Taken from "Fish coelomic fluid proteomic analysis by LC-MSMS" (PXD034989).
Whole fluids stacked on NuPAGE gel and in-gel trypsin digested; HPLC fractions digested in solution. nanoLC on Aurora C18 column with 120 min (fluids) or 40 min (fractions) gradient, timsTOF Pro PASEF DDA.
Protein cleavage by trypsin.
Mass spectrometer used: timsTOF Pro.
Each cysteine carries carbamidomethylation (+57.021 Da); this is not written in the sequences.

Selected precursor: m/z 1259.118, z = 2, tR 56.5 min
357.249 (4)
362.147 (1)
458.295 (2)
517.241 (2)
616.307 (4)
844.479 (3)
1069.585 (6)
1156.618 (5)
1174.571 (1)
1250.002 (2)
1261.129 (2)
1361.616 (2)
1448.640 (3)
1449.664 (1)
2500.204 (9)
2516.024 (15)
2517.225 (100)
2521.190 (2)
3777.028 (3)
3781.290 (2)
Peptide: AVSQMVEQM(ox)NQVSPQGTEVTLPK
Reliability: probable
Modifications: oxidation on M9 | Calculated monoisotopic mass: 2516.2251 Da | Intensity explained: 77% | Bonds covered: 7 of 22 | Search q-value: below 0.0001 | From protein: Plasma protease C1 inhibitor (LOC106602690, A0A1S3RGH0) | Residues: 491-513 | Precursor neutral mass: 2516.221 Da | Residues the ladder does not order: A1-M5, E7-V12, P14-Q15, G16-V19, L21-K23
Peaks accounted for: y3 +LPK (357.249); y4 +T (458.295); y8 (844.479); y10 +PQ (1069.585); y11 +S (1156.618); b5 (517.241); b6 +V (616.307); b12 (1361.616); b13 +S (1448.640); precursor (2517.225)